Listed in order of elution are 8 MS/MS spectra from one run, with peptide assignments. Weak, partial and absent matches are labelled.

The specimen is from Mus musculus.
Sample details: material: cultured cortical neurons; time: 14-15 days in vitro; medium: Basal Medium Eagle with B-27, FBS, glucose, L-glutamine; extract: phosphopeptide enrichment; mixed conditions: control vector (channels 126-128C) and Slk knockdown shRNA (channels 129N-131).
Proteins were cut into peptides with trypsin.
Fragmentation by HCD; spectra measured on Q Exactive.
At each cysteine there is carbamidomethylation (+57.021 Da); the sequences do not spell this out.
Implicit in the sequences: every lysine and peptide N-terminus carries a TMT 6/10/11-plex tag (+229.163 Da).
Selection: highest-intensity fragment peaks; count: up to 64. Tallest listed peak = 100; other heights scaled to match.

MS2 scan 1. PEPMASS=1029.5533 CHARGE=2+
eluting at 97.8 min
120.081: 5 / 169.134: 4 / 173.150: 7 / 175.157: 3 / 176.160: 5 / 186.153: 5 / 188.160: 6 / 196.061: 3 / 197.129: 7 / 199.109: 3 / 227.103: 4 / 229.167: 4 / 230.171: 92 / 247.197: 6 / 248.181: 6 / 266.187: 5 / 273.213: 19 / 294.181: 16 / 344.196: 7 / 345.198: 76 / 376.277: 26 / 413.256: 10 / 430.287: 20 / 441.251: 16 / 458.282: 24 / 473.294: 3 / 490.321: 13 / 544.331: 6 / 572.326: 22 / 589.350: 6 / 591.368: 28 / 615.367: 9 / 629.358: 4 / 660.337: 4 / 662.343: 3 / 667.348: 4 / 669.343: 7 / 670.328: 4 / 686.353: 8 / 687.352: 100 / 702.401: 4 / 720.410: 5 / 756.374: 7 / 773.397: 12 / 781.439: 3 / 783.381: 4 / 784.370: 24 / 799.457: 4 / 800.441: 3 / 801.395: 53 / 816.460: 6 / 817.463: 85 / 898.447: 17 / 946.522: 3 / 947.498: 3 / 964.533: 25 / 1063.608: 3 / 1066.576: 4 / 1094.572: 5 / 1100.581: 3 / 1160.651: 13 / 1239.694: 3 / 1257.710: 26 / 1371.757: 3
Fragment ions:
mz,ion
376.277,y1 +K
490.321,y2 +N
591.368,y3 +T
720.410,y4 +E
817.463,y5 +P
964.533,y6 +F
1063.608,y7 +V
1160.651,y8 +P
1257.710,y9 +P
629.358,y9++
1371.757,y10 +N
345.198,b1 +D
458.282,b2 +I
572.326,b3 +N
687.352,b4 +D
801.395,b5 +N
898.447,b6 +P
1094.572,b8 +PV
473.294,y2-NH3
702.401,y4-H2O
799.457,y5-H2O
800.441,y5-NH3
946.522,y6-H2O
947.498,y6-NH3
1239.694,y9-H2O
669.343,b4-H2O
670.328,b4-NH3
783.381,b5-H2O
784.370,b5-NH3
430.287,a2
544.331,a3
773.397,a5
1066.576,a8
169.134,internal-PV-CO
197.129,internal-PV
199.109,internal-PE-CO
227.103,internal-PE
294.181,internal-PPV
344.196,internal-PVF
441.251,internal-PPVF
667.348,internal-PPVFPE
120.081,imm(F)
230.171,tag ion
Sequences that fit:
1) DINDNPPVFPETNK | high
Chemical formula: C86[13C]8H146N20[15N]2O29

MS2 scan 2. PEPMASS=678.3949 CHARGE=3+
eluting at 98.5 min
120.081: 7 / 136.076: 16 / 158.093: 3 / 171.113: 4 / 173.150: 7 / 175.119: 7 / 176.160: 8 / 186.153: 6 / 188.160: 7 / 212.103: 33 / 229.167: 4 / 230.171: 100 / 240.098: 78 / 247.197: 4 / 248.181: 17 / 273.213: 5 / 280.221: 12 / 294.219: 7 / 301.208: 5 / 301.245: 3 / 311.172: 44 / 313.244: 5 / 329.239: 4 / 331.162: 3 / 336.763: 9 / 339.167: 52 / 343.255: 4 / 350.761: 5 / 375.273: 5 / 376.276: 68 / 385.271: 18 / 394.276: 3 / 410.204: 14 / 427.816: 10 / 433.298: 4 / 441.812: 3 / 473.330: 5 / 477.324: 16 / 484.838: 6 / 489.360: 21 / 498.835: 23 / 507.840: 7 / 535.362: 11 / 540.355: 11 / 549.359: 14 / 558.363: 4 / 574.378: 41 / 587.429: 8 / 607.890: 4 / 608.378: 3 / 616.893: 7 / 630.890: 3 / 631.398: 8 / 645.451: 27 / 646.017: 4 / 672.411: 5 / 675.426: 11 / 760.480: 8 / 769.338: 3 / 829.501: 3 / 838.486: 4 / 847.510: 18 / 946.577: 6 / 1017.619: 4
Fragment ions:
mz,ion
376.276,y1 +K
477.324,y2 +T
574.378,y3 +P
675.426,y4 +T
838.486,y5 +Y
587.429,b1 +K
294.219,b1++
350.761,b2++ +I
385.271,b3-H3PO4++
441.812,b4-H3PO4++
498.835,b5-H3PO4++
549.359,b6-H3PO4++
630.890,b7-H3PO4++
136.076,imm(Y)
230.171,tag ion
Sequences that fit:
1) KIS[Phospho]LNTYTPTK | fairly high
Chemical formula: C81[13C]12H157N17[15N]3O27P

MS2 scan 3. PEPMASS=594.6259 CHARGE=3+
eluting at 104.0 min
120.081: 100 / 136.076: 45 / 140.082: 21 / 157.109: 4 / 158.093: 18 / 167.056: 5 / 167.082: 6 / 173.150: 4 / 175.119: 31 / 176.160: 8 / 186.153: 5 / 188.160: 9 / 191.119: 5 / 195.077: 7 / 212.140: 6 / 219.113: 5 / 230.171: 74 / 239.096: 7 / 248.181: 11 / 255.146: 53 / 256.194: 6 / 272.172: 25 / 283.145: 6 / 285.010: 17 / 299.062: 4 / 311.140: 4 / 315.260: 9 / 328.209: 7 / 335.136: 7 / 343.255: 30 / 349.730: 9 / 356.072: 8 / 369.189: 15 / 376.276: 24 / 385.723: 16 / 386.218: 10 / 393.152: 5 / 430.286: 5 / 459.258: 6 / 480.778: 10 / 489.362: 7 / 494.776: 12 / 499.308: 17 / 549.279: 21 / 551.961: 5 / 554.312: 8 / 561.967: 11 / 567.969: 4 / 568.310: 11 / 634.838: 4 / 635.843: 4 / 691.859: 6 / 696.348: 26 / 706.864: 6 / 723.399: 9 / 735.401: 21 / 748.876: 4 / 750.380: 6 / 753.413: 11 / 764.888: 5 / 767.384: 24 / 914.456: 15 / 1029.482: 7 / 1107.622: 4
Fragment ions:
mz,ion
175.119,y1 +R
272.172,y2 +P
386.218,y3 +N
549.279,y4 +Y
696.348,y5 +F
767.384,y6 +A
914.456,y7 +F
1029.482,y8 +D
343.255,b1 +L
430.286,b2 +S
157.109,y1-H2O
158.093,y1-NH3
255.146,y2-NH3
369.189,y3-NH3
499.308,b3-H3PO4
328.209,b4-H3PO4++
385.723,b5-H3PO4++
459.258,b6-H3PO4++
494.776,b7-H3PO4++
568.310,b8-H3PO4++
706.864,b10-H3PO4++
315.260,a1
561.967,prec-H3PO4+++
191.119,internal-FA-CO
219.113,internal-FA
283.145,internal-FY-CO
311.140,internal-FY
120.081,imm(F)
136.076,imm(Y)
230.171,tag ion
Sequences that fit:
1) LSS[Phospho]RDFAFYNPR | fairly high
2) LS[Phospho]SRDFAFYNPR | very low
The peaks do not settle the modification site.
Chemical formula: C75[13C]4H118N20[15N]O24P

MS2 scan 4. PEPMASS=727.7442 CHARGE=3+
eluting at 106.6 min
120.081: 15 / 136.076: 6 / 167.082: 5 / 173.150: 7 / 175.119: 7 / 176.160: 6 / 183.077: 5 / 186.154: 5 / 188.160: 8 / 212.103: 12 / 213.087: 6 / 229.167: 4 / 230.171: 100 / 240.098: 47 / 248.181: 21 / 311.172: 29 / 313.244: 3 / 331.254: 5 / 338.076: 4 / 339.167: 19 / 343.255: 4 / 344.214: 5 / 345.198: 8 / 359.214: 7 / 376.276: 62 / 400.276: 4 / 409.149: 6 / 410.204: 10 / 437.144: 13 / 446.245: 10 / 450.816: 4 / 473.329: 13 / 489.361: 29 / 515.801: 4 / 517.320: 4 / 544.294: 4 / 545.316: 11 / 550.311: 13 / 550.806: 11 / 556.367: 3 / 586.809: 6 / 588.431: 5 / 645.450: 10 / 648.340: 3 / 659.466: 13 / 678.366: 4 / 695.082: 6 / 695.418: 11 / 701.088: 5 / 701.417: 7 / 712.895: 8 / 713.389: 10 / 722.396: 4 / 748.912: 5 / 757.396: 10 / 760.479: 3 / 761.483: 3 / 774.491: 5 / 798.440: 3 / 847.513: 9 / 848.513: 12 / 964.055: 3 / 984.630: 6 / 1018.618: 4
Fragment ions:
mz,ion
376.276,y1 +K
489.361,y2 +L
588.431,y3 +V
659.466,y4 +A
774.491,y5 +D
984.630,y7 +PL
344.214,b1 +N
544.294,b3 +AE
515.801,b5++ +EK
550.311,b6-H3PO4++
712.895,b9-H3PO4++
695.082,prec-H3PO4+++
230.171,tag ion
695.418,prec-H3PO4+++ isotope
Sequences that fit:
1) NAEEKS[Phospho]PLDAVLK | high
Chemical formula: C85[13C]12H165N19[15N]3O31P

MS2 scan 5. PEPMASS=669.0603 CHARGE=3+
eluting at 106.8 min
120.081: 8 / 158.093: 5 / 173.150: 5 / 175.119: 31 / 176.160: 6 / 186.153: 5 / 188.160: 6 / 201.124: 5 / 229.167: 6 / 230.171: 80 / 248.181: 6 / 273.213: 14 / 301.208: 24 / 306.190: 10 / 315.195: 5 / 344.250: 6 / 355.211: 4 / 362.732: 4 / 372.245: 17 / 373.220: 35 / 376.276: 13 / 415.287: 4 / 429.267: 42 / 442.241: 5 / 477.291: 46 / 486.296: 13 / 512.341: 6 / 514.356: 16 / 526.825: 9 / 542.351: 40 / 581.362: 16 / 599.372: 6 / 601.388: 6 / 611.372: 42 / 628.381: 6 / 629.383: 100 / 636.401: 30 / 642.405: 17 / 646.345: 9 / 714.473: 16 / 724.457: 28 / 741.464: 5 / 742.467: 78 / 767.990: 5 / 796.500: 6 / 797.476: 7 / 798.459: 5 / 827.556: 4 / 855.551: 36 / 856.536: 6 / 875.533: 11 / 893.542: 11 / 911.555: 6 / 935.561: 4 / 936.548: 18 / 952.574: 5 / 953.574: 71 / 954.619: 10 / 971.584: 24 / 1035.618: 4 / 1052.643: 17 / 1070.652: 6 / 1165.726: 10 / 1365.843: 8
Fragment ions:
mz,ion
175.119,y1 +R
373.220,y3 +PT
301.208,b1 +A
372.245,b2 +A
429.267,b3 +G
542.351,b4 +I
629.383,b5 +S
742.467,b6 +L
855.551,b7 +I
954.619,b8 +V
158.093,y1-NH3
355.211,y3-H2O
442.241,y4-H3PO4
953.574,y7-H3PO4
477.291,y7-H3PO4++
1052.643,y8-H3PO4
526.825,y8-H3PO4++
1165.726,y9-H3PO4
1365.843,y11-H3PO4
611.372,b5-H2O
724.457,b6-H2O
767.990,b12-H3PO4++
273.213,a1
344.250,a2
514.356,a4
601.388,a5
714.473,a6
827.556,a7
636.401,prec-H3PO4+++
201.124,internal-IS
415.287,internal-GK
512.341,internal-PGK
230.171,tag ion
Sequences that fit:
1) AAGISLIVPGKS[Phospho]PTR | high
Chemical formula: C81[13C]8H156N21[15N]2O26P

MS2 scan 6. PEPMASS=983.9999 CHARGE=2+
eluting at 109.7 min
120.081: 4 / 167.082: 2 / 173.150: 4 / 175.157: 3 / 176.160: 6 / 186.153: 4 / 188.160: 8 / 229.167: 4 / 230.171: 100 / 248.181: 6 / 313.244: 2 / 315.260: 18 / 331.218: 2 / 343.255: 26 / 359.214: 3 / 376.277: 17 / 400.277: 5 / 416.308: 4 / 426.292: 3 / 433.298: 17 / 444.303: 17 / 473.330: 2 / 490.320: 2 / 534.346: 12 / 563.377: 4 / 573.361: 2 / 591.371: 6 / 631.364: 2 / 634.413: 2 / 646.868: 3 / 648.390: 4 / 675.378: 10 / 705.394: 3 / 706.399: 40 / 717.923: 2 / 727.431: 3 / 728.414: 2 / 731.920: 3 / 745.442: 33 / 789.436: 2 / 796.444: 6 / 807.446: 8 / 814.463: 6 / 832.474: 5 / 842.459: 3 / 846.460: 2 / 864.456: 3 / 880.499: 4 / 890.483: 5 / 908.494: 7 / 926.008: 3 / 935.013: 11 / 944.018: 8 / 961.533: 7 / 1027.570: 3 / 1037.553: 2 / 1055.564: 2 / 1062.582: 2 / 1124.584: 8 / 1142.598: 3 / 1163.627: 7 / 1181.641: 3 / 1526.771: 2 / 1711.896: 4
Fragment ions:
mz,ion
376.277,y1 +K
433.298,y2 +G
534.346,y3 +T
648.390,y4 +N
745.442,y5 +P
343.255,b1 +L
444.303,b2 +T
591.371,b3 +F
706.399,b4 +D
807.446,b5 +T
908.494,b6 +T
1055.564,b7 +F
631.364,y4-NH3
727.431,y5-H2O
728.414,y5-NH3
814.463,y6-H3PO4
961.533,y7-H3PO4
1062.582,y8-H3PO4
1163.627,y9-H3PO4
1526.771,y12-H3PO4
426.292,b2-H2O
573.361,b3-H2O
789.436,b5-H2O
890.483,b6-H2O
1037.553,b7-H2O
1124.584,b8-H3PO4
315.260,a1
416.308,a2
563.377,a3
880.499,a6
1027.570,a7
935.013,prec-H3PO4++
120.081,imm(F)
230.171,tag ion
Sequences that fit:
1) LTFDTTFS[Phospho]PNTGK | high
Chemical formula: C80[13C]8H138N17[15N]2O29P

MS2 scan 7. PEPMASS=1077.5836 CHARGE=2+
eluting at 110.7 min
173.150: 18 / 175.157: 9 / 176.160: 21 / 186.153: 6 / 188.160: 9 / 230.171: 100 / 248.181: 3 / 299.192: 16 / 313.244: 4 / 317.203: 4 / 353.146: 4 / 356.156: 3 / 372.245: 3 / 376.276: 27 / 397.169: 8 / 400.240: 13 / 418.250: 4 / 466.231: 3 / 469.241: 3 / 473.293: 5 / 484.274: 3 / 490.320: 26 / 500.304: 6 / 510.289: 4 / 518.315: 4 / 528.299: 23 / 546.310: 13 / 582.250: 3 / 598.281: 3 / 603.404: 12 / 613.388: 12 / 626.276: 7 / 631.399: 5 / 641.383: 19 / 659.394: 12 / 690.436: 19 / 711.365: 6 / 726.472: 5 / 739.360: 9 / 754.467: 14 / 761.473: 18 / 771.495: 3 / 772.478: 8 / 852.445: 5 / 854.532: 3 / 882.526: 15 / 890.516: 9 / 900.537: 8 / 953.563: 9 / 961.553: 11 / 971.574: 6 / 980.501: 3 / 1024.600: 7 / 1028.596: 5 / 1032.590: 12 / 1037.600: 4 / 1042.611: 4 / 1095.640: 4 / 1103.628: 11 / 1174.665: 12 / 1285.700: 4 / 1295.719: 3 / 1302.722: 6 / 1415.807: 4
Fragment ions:
mz,ion
376.276,y1 +K
490.320,y2 +N
603.404,y3 +L
690.436,y4 +S
761.473,y5 +A
890.516,y6 +E
961.553,y7 +A
1032.590,y8 +A
1103.628,y9 +A
1174.665,y10 +A
1302.722,y11 +Q
1415.807,y12 +L
397.169,b1 +S[Phospho]
626.276,b3 +TQ
739.360,b4 +L
852.445,b5 +L
980.501,b6 +Q
473.293,y2-NH3
1285.700,y11-NH3
400.240,b2-H3PO4
528.299,b3-H3PO4
641.383,b4-H3PO4
754.467,b5-H3PO4
882.526,b6-H3PO4
953.563,b7-H3PO4
1024.600,b8-H3PO4
1095.640,b9-H3PO4
1295.719,b11-H3PO4
598.281,a3
711.365,a4
1028.596,prec-H3PO4++
230.171,tag ion
Sequences that fit:
1) S[Phospho]TQLLQAAAAEASLNK | medium
2) ST[Phospho]QLLQAAAAEASLNK | very low
The peaks do not settle the modification site.

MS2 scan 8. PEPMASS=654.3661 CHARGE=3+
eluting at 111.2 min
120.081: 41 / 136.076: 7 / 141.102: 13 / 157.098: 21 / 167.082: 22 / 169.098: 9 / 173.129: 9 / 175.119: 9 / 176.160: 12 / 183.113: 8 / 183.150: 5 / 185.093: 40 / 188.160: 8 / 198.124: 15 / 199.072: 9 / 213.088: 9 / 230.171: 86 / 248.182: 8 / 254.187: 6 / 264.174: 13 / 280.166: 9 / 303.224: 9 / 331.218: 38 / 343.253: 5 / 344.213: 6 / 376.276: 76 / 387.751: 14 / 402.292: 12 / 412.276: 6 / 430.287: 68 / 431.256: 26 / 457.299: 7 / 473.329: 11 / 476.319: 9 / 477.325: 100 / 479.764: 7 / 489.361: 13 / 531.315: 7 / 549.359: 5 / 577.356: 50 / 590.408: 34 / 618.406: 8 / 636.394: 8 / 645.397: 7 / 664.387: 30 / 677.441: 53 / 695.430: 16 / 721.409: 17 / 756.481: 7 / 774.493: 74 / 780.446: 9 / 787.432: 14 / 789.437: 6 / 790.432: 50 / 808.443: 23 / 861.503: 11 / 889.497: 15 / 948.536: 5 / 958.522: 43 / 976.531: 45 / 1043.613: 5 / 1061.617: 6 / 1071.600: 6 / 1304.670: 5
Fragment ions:
mz,ion
376.276,y1 +K
477.325,y2 +T
590.408,y3 +I
677.441,y4 +S
774.493,y5 +P
387.751,y5++
331.218,b1 +T
430.287,b2 +V
577.356,b3 +F
664.387,b4 +S
721.409,b5 +G
808.443,b6 +S
756.481,y5-H2O
412.276,b2-H2O
790.432,b6-H2O
889.497,b7-H2O
976.531,b8-H3PO4
303.224,a1
402.292,a2
549.359,a3
636.394,a4
780.446,a6
157.098,internal-PS-CO
167.082,internal-PS-H2O
185.093,internal-PS
120.081,imm(F)
230.171,tag ion
Sequences that fit:
1) TVFSGSVS[Phospho]IPSITK | fairly high
2) TVFSGS[Phospho]VSIPSITK | very low
The peaks do not settle the modification site.
Chemical formula: C80[13C]8H148N17[15N]2O28P